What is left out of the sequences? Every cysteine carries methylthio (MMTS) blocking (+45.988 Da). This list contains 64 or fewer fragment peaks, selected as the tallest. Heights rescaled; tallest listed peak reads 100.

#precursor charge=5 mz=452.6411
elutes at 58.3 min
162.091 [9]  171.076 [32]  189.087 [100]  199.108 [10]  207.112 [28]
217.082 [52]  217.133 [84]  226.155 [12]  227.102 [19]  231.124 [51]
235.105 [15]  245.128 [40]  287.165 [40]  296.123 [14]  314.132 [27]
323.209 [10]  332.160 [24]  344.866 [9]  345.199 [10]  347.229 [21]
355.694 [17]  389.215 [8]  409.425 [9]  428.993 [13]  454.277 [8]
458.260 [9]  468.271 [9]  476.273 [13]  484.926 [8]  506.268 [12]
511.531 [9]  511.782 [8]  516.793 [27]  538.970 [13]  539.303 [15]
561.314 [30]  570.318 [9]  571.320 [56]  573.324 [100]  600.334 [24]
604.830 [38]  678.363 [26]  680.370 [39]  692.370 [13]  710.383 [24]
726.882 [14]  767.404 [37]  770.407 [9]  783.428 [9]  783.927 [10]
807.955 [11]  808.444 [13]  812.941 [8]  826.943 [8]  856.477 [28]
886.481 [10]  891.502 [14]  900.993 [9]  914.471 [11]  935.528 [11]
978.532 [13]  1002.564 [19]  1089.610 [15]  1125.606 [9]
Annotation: y5 = 573.324, a2 = 189.087, int(PF-CO) = 217.133, y15^3 = 571.320, b2 = 217.082, y5^2 = 287.165, int(PF) = 245.128, int(PSLRPE) = 680.370, y15^2 = 856.477, y9^2 = 516.793, b3 = 314.132, y16^3 = 600.334, int(PFS) = 332.160, y6 = 710.383, y3 = 347.229, int(EP) = 227.102, y6^2 = 355.694, y14^3 isotope = 539.303, b3-H2O = 296.123, y14^3 = 538.970, y4 = 476.273, y6-H2O = 692.370, int(PK) = 226.155, y8 = 935.528, y14^2 = 807.955, y9^3 isotope = 345.199, int(EP-CO) = 199.108, int(PPK) = 323.209, y9^3 = 344.866, y4-H2O = 458.260, y18^5 = 409.425, y8^2 = 468.271, int(PSLR) = 454.277
Suggested sequence: SEPFSPSLRPEPPKHPESIK
Estimated probability: 99%
Mods: none | Chemical formula: C102H159N27O31 | Calculated mass: 2258.1695 Da | Precursor mass error: -0.2 ppm | Share of listed intensity explained: 64% | Protein match: Bromodomain-containing protein 4 (BRD4, O60885) | Species: Homo sapiens | Measured neutral mass: 2258.169 Da

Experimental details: Material from Homo sapiens was analysed. Recorded for this sample: material: nuclear extract of leukemia cells; extract: BRD4 immunopurification, on-bead digest. Proteins were digested with trypsin. Fragmentation: HCD; instrument: Q Exactive.